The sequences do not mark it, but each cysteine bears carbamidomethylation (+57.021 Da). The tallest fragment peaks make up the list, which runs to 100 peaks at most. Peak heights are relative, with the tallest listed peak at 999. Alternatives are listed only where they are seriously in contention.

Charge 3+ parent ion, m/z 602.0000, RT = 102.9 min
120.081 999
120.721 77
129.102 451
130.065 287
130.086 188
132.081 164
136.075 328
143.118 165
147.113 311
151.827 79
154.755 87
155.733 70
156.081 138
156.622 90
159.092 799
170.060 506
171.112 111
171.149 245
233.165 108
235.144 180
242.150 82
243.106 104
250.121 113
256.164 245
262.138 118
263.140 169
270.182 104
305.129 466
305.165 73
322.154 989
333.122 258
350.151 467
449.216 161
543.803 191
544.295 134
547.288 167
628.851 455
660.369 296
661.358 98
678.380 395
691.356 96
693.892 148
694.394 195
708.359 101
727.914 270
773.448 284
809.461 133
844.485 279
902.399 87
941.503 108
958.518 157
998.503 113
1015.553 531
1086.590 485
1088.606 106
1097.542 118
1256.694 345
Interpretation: WYVVGLAGNAILREDK, probability 99%
Molecular formula: C83H130N22O23
Theoretical neutral mass: 1802.9679 Da
Mass error: +5.7 ppm
Intensity explained: 64%
Bond coverage: 13 of 15
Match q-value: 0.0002
Source protein: Neutrophil gelatinase-associated lipocalin (LCN2, P80188)
Taxon: Homo sapiens
Order taken from the database: G5-L6, R13-E14
Assignments:
ion	m/z
y1-H2O	129.10
y1-NH3	130.09
imm(Y)	136.08
int. GL-CO	143.12
y1	147.11
imm(W)	159.09
int. GL	171.11
int. YV-CO	235.14
int. GLA	242.15
int. VVG	256.16
y2	262.14
int. YV	263.14
int. VGL	270.18
a2	322.15
b2	350.15
b3	449.22
y10^2+	543.80
y4	547.29
y12^2+	628.85
y5	660.37
y13^2+	678.38
y14^2+	727.91
y6	773.45
y15^2+	809.46
y7	844.49
y8-NH3	941.50
y8	958.52
y9	1015.55
y10	1086.59
y12	1256.69

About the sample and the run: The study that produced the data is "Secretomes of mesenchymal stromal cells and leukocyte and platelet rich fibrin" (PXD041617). The sample was prepared from Homo sapiens. Conditions of this sample: material: L-PRF conditioned medium; extract: conditioned medium, 3 kDa ultrafiltration. Protease used: trypsin. Spectra from LTQ Orbitrap Elite, fragmentation method HCD.